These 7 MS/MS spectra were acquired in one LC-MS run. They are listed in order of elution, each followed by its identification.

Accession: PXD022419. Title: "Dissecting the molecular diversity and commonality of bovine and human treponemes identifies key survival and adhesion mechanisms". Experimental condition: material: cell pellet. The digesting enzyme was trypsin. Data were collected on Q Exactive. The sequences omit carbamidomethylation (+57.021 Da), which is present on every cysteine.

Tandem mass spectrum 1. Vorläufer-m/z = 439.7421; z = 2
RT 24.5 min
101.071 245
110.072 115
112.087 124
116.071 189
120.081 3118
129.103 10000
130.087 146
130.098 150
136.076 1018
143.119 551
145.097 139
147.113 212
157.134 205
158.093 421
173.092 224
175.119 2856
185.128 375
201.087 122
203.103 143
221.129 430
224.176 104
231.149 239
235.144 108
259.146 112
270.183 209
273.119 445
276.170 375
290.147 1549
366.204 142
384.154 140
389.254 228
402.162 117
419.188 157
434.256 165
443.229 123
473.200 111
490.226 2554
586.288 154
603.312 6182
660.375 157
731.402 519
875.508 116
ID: FKLAEDR (prob. 0.99)
Fragment matches:
101.071 245 "?"
110.072 115 "?"
112.087 124 "immonium R-NH3"
116.071 189 "?"
120.081 3118 "immonium F"
129.103 10000 "?"
130.087 146 "?"
130.098 150 "?"
136.076 1018 "?"
143.119 551 "?"
145.097 139 "?"
147.113 212 "?"
157.134 205 "int. LA-CO"
158.093 421 "y1-NH3"
173.092 224 "int. AE-CO"
175.119 2856 "y1"
185.128 375 "int. LA"
201.087 122 "int. AE"
203.103 143 "?"
221.129 430 "?"
224.176 104 "?"
231.149 239 "?"
235.144 108 "?"
259.146 112 "b2-NH3"
270.183 209 "?"
273.119 445 "y2-NH3"
276.170 375 "b2"
290.147 1549 "y2"
366.204 142 "y6²⁺"
384.154 140 "?"
389.254 228 "b3"
402.162 117 "y3-NH3"
419.188 157 "y3"
434.256 165 "?"
443.229 123 "?"
473.200 111 "y4-NH3"
490.226 2554 "y4"
586.288 154 "y5-NH3"
603.312 6182 "y5"
660.375 157 "?"
731.402 519 "y6"
875.508 116 "?"

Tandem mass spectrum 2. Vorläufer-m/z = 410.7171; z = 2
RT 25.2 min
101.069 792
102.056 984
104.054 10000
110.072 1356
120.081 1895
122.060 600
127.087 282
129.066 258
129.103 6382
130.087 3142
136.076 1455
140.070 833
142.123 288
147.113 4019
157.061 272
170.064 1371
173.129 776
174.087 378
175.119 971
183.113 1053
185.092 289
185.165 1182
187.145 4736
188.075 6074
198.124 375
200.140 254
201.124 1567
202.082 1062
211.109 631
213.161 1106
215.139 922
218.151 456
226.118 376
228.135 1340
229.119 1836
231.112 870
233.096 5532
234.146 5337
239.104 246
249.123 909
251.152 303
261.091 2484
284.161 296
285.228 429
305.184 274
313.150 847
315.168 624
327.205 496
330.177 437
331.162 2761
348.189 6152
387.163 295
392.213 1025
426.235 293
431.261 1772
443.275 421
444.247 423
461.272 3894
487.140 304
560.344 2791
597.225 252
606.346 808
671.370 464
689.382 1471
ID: MEVLNSK (prob. 0.99)
Fragment matches:
101.069 792 "?"
102.056 984 "immonium E"
104.054 10000 "immonium M"
110.072 1356 "?"
120.081 1895 "?"
122.060 600 "?"
127.087 282 "?"
129.066 258 "?"
129.103 6382 "y1-H2O"
130.087 3142 "y1-NH3"
136.076 1455 "?"
140.070 833 "?"
142.123 288 "?"
147.113 4019 "y1"
157.061 272 "?"
170.064 1371 "?"
173.129 776 "?"
174.087 378 "int. NS-CO"
175.119 971 "?"
183.113 1053 "?"
185.092 289 "?"
185.165 1182 "int. VL-CO"
187.145 4736 "?"
188.075 6074 "?"
198.124 375 "?"
200.140 254 "int. LN-CO"
201.124 1567 "int. EV-CO"
202.082 1062 "int. NS"
211.109 631 "int. EV-H2O"
213.161 1106 "int. VL"
215.139 922 "?"
218.151 456 "?"
226.118 376 "?"
228.135 1340 "int. LN"
229.119 1836 "int. EV"
231.112 870 "?"
233.096 5532 "a2"
234.146 5337 "y2"
239.104 246 "?"
249.123 909 "?"
251.152 303 "?"
261.091 2484 "b2"
284.161 296 "?"
285.228 429 "?"
305.184 274 "?"
313.150 847 "?"
315.168 624 "int. LNS"
327.205 496 "int. VLN"
330.177 437 "y3-H2O"
331.162 2761 "y3-NH3"
348.189 6152 "y3"
387.163 295 "?"
392.213 1025 "?"
426.235 293 "?"
431.261 1772 "?"
443.275 421 "?"
444.247 423 "y4-NH3"
461.272 3894 "y4"
487.140 304 "?"
560.344 2791 "y5"
597.225 252 "?"
606.346 808 "?"
671.370 464 "y6-H2O"
689.382 1471 "y6"

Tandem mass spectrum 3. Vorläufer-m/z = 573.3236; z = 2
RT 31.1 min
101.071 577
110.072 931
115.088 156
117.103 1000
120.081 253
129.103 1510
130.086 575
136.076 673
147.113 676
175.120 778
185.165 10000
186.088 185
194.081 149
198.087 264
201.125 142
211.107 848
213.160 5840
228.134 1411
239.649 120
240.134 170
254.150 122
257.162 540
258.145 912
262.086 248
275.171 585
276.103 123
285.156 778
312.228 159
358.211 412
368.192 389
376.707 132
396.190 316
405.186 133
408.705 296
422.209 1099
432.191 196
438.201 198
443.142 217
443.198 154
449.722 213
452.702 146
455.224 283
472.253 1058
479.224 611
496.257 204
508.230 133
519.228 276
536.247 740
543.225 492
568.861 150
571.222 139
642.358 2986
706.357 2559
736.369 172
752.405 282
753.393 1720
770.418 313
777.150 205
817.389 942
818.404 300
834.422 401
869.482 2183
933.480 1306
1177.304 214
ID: VIVQGLNM(ox)QK (prob. 0.99)
Fragment matches:
101.071 577 "immonium Q"
110.072 931 "?"
115.088 156 "?"
117.103 1000 "?"
120.081 253 "?"
129.103 1510 "y1-H2O"
130.086 575 "y1-NH3"
136.076 673 "?"
147.113 676 "y1"
175.120 778 "?"
185.165 10000 "a2"
186.088 185 "int. QG"
194.081 149 "?"
198.087 264 "?"
201.125 142 "?"
211.107 848 "?"
213.160 5840 "b2"
228.134 1411 "int. VQ"
239.649 120 "?"
240.134 170 "?"
254.150 122 "?"
257.162 540 "y2-H2O"
258.145 912 "y2-NH3"
262.086 248 "int. NM(ox)"
275.171 585 "y2"
276.103 123 "int. M(ox)Q"
285.156 778 "int. VQG"
312.228 159 "b3"
358.211 412 "y3-CH4SO"
368.192 389 "?"
376.707 132 "?"
396.190 316 "?"
405.186 133 "y3-NH3"
408.705 296 "?"
422.209 1099 "y3"
432.191 196 "int. GLNM(ox)"
438.201 198 "?"
443.142 217 "?"
443.198 154 "?"
449.722 213 "?"
452.702 146 "?"
455.224 283 "?"
472.253 1058 "y4-CH4SO"
479.224 611 "?"
496.257 204 "?"
508.230 133 "?"
519.228 276 "y4-NH3"
536.247 740 "y4"
543.225 492 "?"
568.861 150 "?"
571.222 139 "?"
642.358 2986 "y6-CH4SO"
706.357 2559 "y6"
736.369 172 "?"
752.405 282 "?"
753.393 1720 "?"
770.418 313 "y7-CH4SO"
777.150 205 "?"
817.389 942 "y7-NH3"
818.404 300 "?"
834.422 401 "y7"
869.482 2183 "y8-CH4SO"
933.480 1306 "y8"
1177.304 214 "?"

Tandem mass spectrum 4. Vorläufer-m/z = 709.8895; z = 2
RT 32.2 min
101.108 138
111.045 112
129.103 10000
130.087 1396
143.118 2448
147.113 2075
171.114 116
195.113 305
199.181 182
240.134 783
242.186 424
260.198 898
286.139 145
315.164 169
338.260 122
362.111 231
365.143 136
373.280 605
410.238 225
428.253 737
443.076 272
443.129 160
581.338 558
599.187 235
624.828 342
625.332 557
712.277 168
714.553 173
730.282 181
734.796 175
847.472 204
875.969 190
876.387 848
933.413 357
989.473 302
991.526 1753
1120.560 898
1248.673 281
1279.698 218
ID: GIKEGSCNSILIK (prob. 0.99)
Fragment matches:
101.108 138 "immonium K"
111.045 112 "?"
129.103 10000 "y1-H2O"
130.087 1396 "y1-NH3"
143.118 2448 "a2"
147.113 2075 "y1"
171.114 116 "b2"
195.113 305 "?"
199.181 182 "?"
240.134 783 "?"
242.186 424 "y2-H2O"
260.198 898 "y2"
286.139 145 "?"
315.164 169 "int. KEG"
338.260 122 "?"
362.111 231 "int. SCN"
365.143 136 "?"
373.280 605 "y3"
410.238 225 "b4-H2O"
428.253 737 "b4"
443.076 272 "?"
443.129 160 "?"
581.338 558 "?"
599.187 235 "?"
624.828 342 "y11²⁺"
625.332 557 "?"
712.277 168 "?"
714.553 173 "?"
730.282 181 "?"
734.796 175 "?"
847.472 204 "y7"
875.969 190 "?"
876.387 848 "?"
933.413 357 "b9"
989.473 302 "?"
991.526 1753 "y9"
1120.560 898 "y10"
1248.673 281 "y11"
1279.698 218 "?"

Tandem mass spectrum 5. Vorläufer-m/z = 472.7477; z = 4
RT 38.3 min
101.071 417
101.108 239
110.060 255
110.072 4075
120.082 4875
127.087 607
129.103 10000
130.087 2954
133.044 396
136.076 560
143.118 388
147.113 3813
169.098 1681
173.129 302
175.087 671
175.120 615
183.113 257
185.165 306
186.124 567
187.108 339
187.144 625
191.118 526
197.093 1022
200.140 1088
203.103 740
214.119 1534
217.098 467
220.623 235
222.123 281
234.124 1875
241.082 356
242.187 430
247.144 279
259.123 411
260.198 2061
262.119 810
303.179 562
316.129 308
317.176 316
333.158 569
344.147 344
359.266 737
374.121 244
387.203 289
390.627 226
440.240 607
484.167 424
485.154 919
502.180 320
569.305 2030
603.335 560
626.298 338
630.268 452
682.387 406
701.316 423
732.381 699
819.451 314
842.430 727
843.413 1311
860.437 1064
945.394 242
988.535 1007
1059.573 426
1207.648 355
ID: LSRPDIHLGLCGEHGAR (prob. 0.90)
Fragment matches:
101.071 417 "?"
101.108 239 "?"
110.060 255 "?"
110.072 4075 "immonium H"
120.082 4875 "?"
127.087 607 "?"
129.103 10000 "?"
130.087 2954 "?"
133.044 396 "immonium C(cam)"
136.076 560 "?"
143.118 388 "?"
147.113 3813 "?"
169.098 1681 "?"
173.129 302 "a2"
175.087 671 "?"
175.120 615 "y1"
183.113 257 "b2-H2O"
185.165 306 "?"
186.124 567 "?"
187.108 339 "?"
187.144 625 "?"
191.118 526 "?"
197.093 1022 "?"
200.140 1088 "?"
203.103 740 "?"
214.119 1534 "?"
217.098 467 "?"
220.623 235 "y4²⁺"
222.123 281 "?"
234.124 1875 "?"
241.082 356 "?"
242.187 430 "?"
247.144 279 "?"
259.123 411 "?"
260.198 2061 "?"
262.119 810 "?"
303.179 562 "y3"
316.129 308 "?"
317.176 316 "?"
333.158 569 "?"
344.147 344 "?"
359.266 737 "?"
374.121 244 "?"
387.203 289 "?"
390.627 226 "?"
440.240 607 "y4"
484.167 424 "?"
485.154 919 "?"
502.180 320 "?"
569.305 2030 "b5"
603.335 560 "?"
626.298 338 "y6"
630.268 452 "?"
682.387 406 "b6"
701.316 423 "?"
732.381 699 "?"
819.451 314 "b7"
842.430 727 "?"
843.413 1311 "?"
860.437 1064 "?"
945.394 242 "?"
988.535 1007 "?"
1059.573 426 "?"
1207.648 355 "?"

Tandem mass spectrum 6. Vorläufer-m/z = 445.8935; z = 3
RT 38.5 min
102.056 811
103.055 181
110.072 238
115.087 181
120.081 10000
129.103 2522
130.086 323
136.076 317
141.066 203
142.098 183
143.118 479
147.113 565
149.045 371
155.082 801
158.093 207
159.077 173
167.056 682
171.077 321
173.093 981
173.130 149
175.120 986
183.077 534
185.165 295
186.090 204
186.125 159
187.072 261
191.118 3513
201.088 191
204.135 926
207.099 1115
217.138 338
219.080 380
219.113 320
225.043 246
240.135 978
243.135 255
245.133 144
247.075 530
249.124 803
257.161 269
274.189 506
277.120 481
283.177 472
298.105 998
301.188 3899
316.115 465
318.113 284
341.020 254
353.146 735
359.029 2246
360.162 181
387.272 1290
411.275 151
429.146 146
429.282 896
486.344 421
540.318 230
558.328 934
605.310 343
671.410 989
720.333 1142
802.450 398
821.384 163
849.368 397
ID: AFEADMLEKPGK (prob. 0.99)
Fragment matches:
102.056 811 "immonium E"
103.055 181 "?"
110.072 238 "?"
115.087 181 "?"
120.081 10000 "immonium F"
129.103 2522 "y1-H2O"
130.086 323 "y1-NH3"
136.076 317 "?"
141.066 203 "?"
142.098 183 "?"
143.118 479 "?"
147.113 565 "y1"
149.045 371 "?"
155.082 801 "int. PG"
158.093 207 "?"
159.077 173 "int. AD-CO"
167.056 682 "?"
171.077 321 "?"
173.093 981 "int. EA-CO"
173.130 149 "?"
175.120 986 "?"
183.077 534 "int. EA-H2O"
185.165 295 "?"
186.090 204 "?"
186.125 159 "y2-H2O"
187.072 261 "int. AD"
191.118 3513 "a2"
201.088 191 "int. EA"
204.135 926 "y2"
207.099 1115 "?"
217.138 338 "int. ML-CO"
219.080 380 "int. DM-CO"
219.113 320 "b2"
225.043 246 "?"
240.135 978 "?"
243.135 255 "int. LE"
245.133 144 "int. ML"
247.075 530 "int. DM"
249.124 803 "int. FE-CO"
257.161 269 "?"
274.189 506 "?"
277.120 481 "int. FE"
283.177 472 "y3-H2O"
298.105 998 "int. EAD-H2O"
301.188 3899 "y3"
316.115 465 "int. EAD"
318.113 284 "int. ADM"
341.020 254 "?"
353.146 735 "?"
359.029 2246 "?"
360.162 181 "int. DML"
387.272 1290 "?"
411.275 151 "y4-H2O"
429.146 146 "?"
429.282 896 "y4"
486.344 421 "?"
540.318 230 "y5-H2O"
558.328 934 "y5"
605.310 343 "?"
671.410 989 "y6"
720.333 1142 "?"
802.450 398 "y7"
821.384 163 "?"
849.368 397 "?"
Likely also present: GIRYDDEVIVR (3+), giving y1 175.120, y2 274.189, y3 387.272, y4 486.344, b5 605.310, b6 720.333

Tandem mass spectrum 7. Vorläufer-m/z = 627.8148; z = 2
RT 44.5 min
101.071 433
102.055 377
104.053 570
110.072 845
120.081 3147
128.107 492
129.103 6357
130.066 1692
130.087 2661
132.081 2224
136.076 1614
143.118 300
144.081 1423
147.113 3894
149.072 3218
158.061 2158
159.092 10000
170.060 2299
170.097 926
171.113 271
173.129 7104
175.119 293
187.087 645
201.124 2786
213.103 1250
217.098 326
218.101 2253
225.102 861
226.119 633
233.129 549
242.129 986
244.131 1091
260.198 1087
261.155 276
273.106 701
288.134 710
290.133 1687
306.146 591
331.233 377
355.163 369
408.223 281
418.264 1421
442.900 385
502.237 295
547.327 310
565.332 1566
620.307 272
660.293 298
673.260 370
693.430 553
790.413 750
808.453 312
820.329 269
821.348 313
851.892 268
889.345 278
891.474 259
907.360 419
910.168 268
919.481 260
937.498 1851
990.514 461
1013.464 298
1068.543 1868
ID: WMEDKFSALK (prob. 0.99)
Fragment matches:
101.071 433 "?"
102.055 377 "immonium E"
104.053 570 "immonium M"
110.072 845 "?"
120.081 3147 "immonium F"
128.107 492 "?"
129.103 6357 "y1-H2O"
130.066 1692 "?"
130.087 2661 "y1-NH3"
132.081 2224 "?"
136.076 1614 "?"
143.118 300 "?"
144.081 1423 "?"
147.113 3894 "y1"
149.072 3218 "?"
158.061 2158 "?"
159.092 10000 "immonium W"
170.060 2299 "?"
170.097 926 "?"
171.113 271 "?"
173.129 7104 "?"
175.119 293 "?"
187.087 645 "?"
201.124 2786 "?"
213.103 1250 "?"
217.098 326 "?"
218.101 2253 "?"
225.102 861 "?"
226.119 633 "?"
233.129 549 "?"
242.129 986 "?"
244.131 1091 "?"
260.198 1087 "y2"
261.155 276 "?"
273.106 701 "?"
288.134 710 "int. FSA-H2O"
290.133 1687 "a2"
306.146 591 "int. FSA"
331.233 377 "y3"
355.163 369 "?"
408.223 281 "?"
418.264 1421 "y4"
442.900 385 "?"
502.237 295 "?"
547.327 310 "y5-H2O"
565.332 1566 "y5"
620.307 272 "?"
660.293 298 "?"
673.260 370 "b5-NH3"
693.430 553 "y6"
790.413 750 "?"
808.453 312 "y7"
820.329 269 "b6-NH3"
821.348 313 "?"
851.892 268 "?"
889.345 278 "?"
891.474 259 "?"
907.360 419 "b7-NH3"
910.168 268 "?"
919.481 260 "y8-H2O"
937.498 1851 "y8"
990.514 461 "?"
1013.464 298 "?"
1068.543 1868 "y9"